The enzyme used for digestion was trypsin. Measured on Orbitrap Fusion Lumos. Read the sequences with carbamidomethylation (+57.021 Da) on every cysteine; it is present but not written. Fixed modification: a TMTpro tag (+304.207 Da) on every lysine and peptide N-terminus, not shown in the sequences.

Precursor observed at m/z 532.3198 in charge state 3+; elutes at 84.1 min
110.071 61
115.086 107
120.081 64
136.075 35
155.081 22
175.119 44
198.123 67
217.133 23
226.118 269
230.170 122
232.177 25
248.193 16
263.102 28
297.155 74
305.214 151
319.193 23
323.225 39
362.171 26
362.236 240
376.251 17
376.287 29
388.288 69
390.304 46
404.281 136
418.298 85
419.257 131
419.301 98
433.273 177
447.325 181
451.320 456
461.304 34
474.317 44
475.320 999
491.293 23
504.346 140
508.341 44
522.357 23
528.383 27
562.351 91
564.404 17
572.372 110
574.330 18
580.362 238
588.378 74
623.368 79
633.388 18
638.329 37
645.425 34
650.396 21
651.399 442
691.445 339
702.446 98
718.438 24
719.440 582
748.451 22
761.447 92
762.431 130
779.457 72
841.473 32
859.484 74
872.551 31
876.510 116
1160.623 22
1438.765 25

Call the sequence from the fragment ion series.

The precursor sits at m/z 532.3198 with charge 3+, so the neutral mass is 1593.938 Da.

y series, C-terminal end first, starting from the mass of water plus a proton (19.018):
y1 451.320: +432.302 = K(+304.21)
y2 580.362: +129.042 = E
y3 651.399: +71.037 = A
y4 779.457: +128.058 = Q
y5 876.510: +97.053 = P
From the end of the y ladder to the whole peptide (MH+): 718.43 = an unassigned stretch

b series from the N-terminal end, starting value H+ (1.007):
b1 362.236: +361.229 = G with the terminal +304.21
b2 475.320: +113.084 = L/I
b3 572.372: +97.052 = P
b4 719.440: +147.068 = F

For the matched peptide, GLPFPQAEK, the calculated mass is 1593.938 Da. The masses do not tell L from I, so that choice is not read from the ladders.

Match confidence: 0.99
Fragment matches: 451.320 [y(1)+] | 580.362 [y(2)+] | 651.399 [y(3)+] | 779.457 [y(4)+] | 876.510 [y(5)+] | 362.236 [b(1)+] | 475.320 [b(2)+] | 572.372 [b(3)+] | 719.440 [b(4)+] | 562.351 [y(2)-H2O+] | 633.388 [y(3)-H2O+] | 761.447 [y(4)-H2O+] | 762.431 [y(4)-NH3+] | 859.484 [y(5)-NH3+] | 447.325 [a(2)+] | 691.445 [a(4)+] | 198.123 [int(PQ-CO)] | 226.118 [int(PQ)] | 297.155 [int(PQA)] | 120.081 [imm F] | 305.214 [tag ion]